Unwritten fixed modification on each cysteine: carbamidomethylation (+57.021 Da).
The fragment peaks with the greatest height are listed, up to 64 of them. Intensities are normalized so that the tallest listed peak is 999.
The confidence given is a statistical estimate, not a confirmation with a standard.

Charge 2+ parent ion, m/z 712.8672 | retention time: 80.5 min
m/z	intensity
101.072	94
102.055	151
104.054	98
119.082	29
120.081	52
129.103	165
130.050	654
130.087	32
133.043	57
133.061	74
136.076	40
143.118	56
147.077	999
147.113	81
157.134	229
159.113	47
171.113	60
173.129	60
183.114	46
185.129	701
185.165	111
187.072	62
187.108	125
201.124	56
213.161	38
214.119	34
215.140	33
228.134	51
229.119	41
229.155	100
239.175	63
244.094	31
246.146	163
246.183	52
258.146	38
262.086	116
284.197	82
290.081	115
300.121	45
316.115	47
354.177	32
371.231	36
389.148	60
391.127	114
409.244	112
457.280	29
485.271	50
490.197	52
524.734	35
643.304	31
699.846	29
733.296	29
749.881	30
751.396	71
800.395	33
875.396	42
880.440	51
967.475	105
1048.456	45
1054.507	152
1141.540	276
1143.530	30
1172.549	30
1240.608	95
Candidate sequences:
  IAVSSSEDQVYVK: 99%
Modifications: none
Formula: C62H101N15O23
Mass error: +0.3 ppm
Matched intensity: 40%
Bond coverage: 9 of 12
Neutral mass: 1423.720 Da
Residues the ladder does not order: I1-A2, D8-V10
Interpreted peaks:
101.072	94	imm Q
102.055	151	imm E
104.054	98	none
119.082	29	none
120.081	52	none
129.103	165	y1-18
130.050	654	none
130.087	32	y1-17
133.043	57	none
133.061	74	none
136.076	40	imm Y
143.118	56	none
147.077	999	none
147.113	81	y1
157.134	229	a2
159.113	47	none
171.113	60	none
173.129	60	none
183.114	46	none
185.129	701	b2
185.165	111	none
187.072	62	none
187.108	125	none
201.124	56	none
213.161	38	none
214.119	34	none
215.140	33	none
228.134	51	none
229.119	41	none
229.155	100	y2-17
239.175	63	none
244.094	31	none
246.146	163	none
246.183	52	y2
258.146	38	internal-AVS
262.086	116	none
284.197	82	b3
290.081	115	none
300.121	45	none
316.115	47	none
354.177	32	none
371.231	36	b4
389.148	60	none
391.127	114	none
409.244	112	y3
457.280	29	none
485.271	50	none
490.197	52	none
524.734	35	none
643.304	31	none
699.846	29	none
733.296	29	none
749.881	30	none
751.396	71	y6
800.395	33	none
875.396	42	none
880.440	51	y7
967.475	105	y8
1048.456	45	none
1054.507	152	y9
1141.540	276	y10
1143.530	30	none
1172.549	30	none
1240.608	95	y11

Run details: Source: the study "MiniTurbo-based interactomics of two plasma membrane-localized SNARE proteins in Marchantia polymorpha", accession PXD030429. Origin (species): Marchantia polymorpha. Digestion protease: trypsin. MS/MS on Q Exactive, fragmentation by HCD.